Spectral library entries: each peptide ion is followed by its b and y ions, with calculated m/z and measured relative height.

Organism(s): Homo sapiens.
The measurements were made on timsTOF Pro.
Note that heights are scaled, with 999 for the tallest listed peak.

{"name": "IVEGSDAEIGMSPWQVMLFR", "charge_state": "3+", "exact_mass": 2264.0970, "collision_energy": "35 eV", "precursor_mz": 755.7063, "mz": [538.789, 801.362, 793.439, 1076.571, 582.305, 566.312, 732.878, 665.380, 914.447, 647.825, 435.271, 672.320, 979.518, 1163.603, 1294.644, 1351.665, 1026.979, 1189.541, 342.202, 322.187, 601.283, 1102.509, 486.256, 971.468], "intensity": [999, 572, 461, 433, 419, 336, 328, 325, 289, 286, 269, 244, 244, 228, 216, 214, 208, 203, 200, 197, 191, 189, 117, 58], "assignment": ["y8(2+)", "b8", "y6", "y8", "y9(2+)", "y4", "y12(2+)", "y5", "b9", "y10(2+)", "y3", "b7", "y7", "y9", "y10", "y11", "y18(2+)", "b12", "b3", "y2", "b6", "b11", "b5", "b10"]}

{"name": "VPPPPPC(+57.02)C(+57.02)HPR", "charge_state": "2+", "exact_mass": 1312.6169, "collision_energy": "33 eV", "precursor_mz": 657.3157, "mz": [1020.450, 294.181, 1117.503, 391.234, 923.397, 826.345], "intensity": [999, 898, 816, 752, 440, 165], "assignment": ["y8", "b3", "y9", "b4", "y7", "y6"]}

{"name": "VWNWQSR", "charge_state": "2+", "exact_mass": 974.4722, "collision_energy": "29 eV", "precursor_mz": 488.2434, "mz": [690.332, 576.289, 390.210, 586.277, 876.411, 400.198, 286.155], "intensity": [999, 300, 278, 278, 238, 207, 152], "assignment": ["y5", "y4", "y3", "b4", "y6", "b3", "b2"]}

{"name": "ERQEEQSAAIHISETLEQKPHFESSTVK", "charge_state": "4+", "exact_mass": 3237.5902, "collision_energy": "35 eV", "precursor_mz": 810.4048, "mz": [640.305, 976.471, 467.735, 479.715, 708.859, 1049.034, 880.447, 923.963, 516.261, 696.847, 815.925, 644.338, 797.404, 934.463, 571.775, 1031.516, 1287.669, 911.950, 1029.460, 414.210, 800.353, 1142.544, 1104.548, 740.363, 650.336], "intensity": [999, 699, 669, 556, 551, 517, 512, 512, 507, 502, 502, 468, 413, 413, 384, 369, 359, 350, 335, 320, 310, 280, 236, 231, 217], "assignment": ["b11(2+)", "b17(2+)", "y8(2+)", "b8(2+)", "y12(2+)", "y18(2+)", "y15(2+)", "y16(2+)", "y9(2+)", "b12(2+)", "y14(2+)", "y11(2+)", "y7", "y8", "b10(2+)", "y9", "y11", "b16(2+)", "b9", "b3", "b6", "b10", "b19(2+)", "b13(2+)", "y6"]}